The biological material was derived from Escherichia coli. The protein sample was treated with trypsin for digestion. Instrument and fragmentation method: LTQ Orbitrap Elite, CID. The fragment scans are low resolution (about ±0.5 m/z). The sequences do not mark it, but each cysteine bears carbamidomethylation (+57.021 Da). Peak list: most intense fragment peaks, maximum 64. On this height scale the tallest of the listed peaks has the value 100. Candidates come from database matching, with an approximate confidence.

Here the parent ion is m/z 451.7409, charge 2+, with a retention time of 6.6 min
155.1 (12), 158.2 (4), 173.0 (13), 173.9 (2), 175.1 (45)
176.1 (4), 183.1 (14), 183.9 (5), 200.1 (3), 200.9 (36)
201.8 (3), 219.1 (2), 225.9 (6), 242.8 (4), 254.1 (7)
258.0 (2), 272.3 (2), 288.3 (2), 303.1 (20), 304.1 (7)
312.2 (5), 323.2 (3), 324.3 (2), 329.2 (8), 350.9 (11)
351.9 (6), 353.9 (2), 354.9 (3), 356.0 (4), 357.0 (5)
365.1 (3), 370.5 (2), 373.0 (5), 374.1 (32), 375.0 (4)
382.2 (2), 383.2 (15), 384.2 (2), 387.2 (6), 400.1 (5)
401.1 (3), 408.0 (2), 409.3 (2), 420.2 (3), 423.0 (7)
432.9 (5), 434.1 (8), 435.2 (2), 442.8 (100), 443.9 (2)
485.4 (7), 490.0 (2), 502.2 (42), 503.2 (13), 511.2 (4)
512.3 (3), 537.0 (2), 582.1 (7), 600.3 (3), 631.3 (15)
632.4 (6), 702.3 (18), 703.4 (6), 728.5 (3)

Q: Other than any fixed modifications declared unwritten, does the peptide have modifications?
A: No, none.

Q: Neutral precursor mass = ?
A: The neutral mass is 901.467 Da, from (m/z − 1.00728) × 2.

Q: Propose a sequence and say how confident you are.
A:
#1 EAAEQAKR: secure, 99%

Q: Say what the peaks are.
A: 175.1: y1, 303.1: y2, 374.1: y3, 502.2: y4, 631.3: y5, 702.3: y6, 200.9: b2, 600.3: b6, 183.1: b2-H2O, 254.1: b3-H2O, 383.2: b4-H2O, 582.1: b6-H2O, 173.0: a2, 442.8: precursor-H2O^2, 375.0: y3 isotope, 384.2: b4-H2O isotope, 503.2: y4 isotope, 632.4: y5 isotope, 703.4: y6 isotope

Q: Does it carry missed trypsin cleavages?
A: Cleavage did not occur after K7; the total is 1.

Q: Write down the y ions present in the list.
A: y1, y2, y3, y4, y5 and y6.

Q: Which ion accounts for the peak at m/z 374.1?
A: m/z 374.1: y3, the last 3 residues (AKR), charge 1+.